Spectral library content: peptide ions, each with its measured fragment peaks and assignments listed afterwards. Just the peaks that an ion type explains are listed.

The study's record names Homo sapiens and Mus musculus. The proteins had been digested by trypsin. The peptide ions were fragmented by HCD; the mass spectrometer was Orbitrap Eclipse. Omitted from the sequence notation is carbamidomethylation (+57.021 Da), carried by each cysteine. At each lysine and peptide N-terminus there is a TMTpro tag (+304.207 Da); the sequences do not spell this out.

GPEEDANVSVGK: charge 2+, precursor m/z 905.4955
227.102 : 0.22 int. PE
305.214 : 0.74 intact tag
334.241 : 0.16 a1
356.145 : 0.15 int. PEE
362.236 : 0.77 b1
451.320 : 0.43 y1
471.172 : 0.30 int. PEED
508.341 : 1.00 y2
588.331 : 0.33 b3
607.411 : 0.22 y3
656.253 : 0.14 int. PEEDAN
694.441 : 0.58 y4
717.374 : 0.22 b4
793.510 : 0.19 y5
832.400 : 0.70 b5
903.437 : 0.25 b6
978.587 : 0.12 y7
989.490 : 0.11 a7
1017.480 : 0.60 b7
1088.550 : 0.10 a8
1116.549 : 0.26 b8
1117.553 : 0.31 b8 isotope
1203.575 : 0.10 b9
Certainty: 99%

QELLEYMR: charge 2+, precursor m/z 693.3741
136.076 : 0.44 immonium Y
158.092 : 0.22 y1-NH3
175.119 : 1.00 y1
289.133 : 0.30 y2-NH3
305.215 : 0.57 intact tag
433.273 : 0.26 b1
452.196 : 0.19 y3-NH3
469.223 : 0.76 y3
562.316 : 0.73 b2
675.400 : 0.73 b3
788.484 : 0.40 b4
824.434 : 0.56 y6
917.526 : 0.55 b5
953.476 : 0.23 y7
Certainty: 99%

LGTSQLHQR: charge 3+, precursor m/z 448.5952
158.092 : 0.11 y1-NH3
175.119 : 0.72 y1
216.098 : 0.10 int. SQ
220.622 : 0.35 y3++
251.150 : 0.21 int. LH
266.125 : 0.21 int. HQ
286.151 : 0.28 y2-NH3
303.178 : 0.56 y2
305.214 : 0.60 intact tag
379.209 : 0.14 int. QLH
390.304 : 0.30 a1
418.298 : 0.76 b1
423.210 : 0.27 y3-NH3
440.236 : 1.00 y3
475.320 : 0.95 b2
536.294 : 0.09 y4-NH3
548.373 : 0.16 a3
553.320 : 0.65 y4
558.357 : 0.35 b3-H2O
576.367 : 0.48 b3
635.404 : 0.10 a4
645.389 : 0.22 b4-H2O
663.400 : 0.21 b4
664.352 : 0.25 y5-NH3
681.378 : 0.20 y5
768.410 : 0.22 y6
791.457 : 0.15 b5
926.478 : 0.30 y8
Certainty: 99%

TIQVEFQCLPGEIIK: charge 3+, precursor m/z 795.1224
120.081 : 0.46 immonium F
155.081 : 0.26 int. PG
229.118 : 0.10 int. VE
276.134 : 0.15 int. FQ
284.124 : 0.54 int. PGE
300.155 : 0.06 int. GEI
305.215 : 0.20 intact tag
397.208 : 0.21 int. LPGE
406.262 : 0.36 b1
451.320 : 0.98 y1
491.352 : 0.07 a2
519.346 : 0.38 b2
564.404 : 0.64 y2
619.410 : 0.09 a3
647.405 : 1.00 b3
677.488 : 0.22 y3
718.478 : 0.08 a4
746.473 : 0.57 b4
863.552 : 0.11 y5
875.515 : 0.93 b5
960.604 : 0.40 y6
1022.584 : 0.21 b6
1150.644 : 0.11 b7
1151.645 : 0.11 b7 isotope
Certainty: 99%

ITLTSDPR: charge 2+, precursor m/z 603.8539
157.108 : 0.01 y1-H2O
158.092 : 0.02 y1-NH3
175.119 : 0.22 y1
254.161 : 0.04 y2-H2O
255.145 : 0.09 y2-NH3
272.172 : 1.00 y2
305.214 : 0.05 intact tag
390.304 : 0.06 a1
418.299 : 0.11 b1
501.335 : 0.01 b2-H2O
519.346 : 0.06 b2
614.419 : 0.01 b3-H2O
632.430 : 0.03 b3
733.477 : 0.02 b4
820.509 : 0.01 b5
917.525 : 0.01 b6-H2O
935.535 : 0.11 b6
Certainty: 99%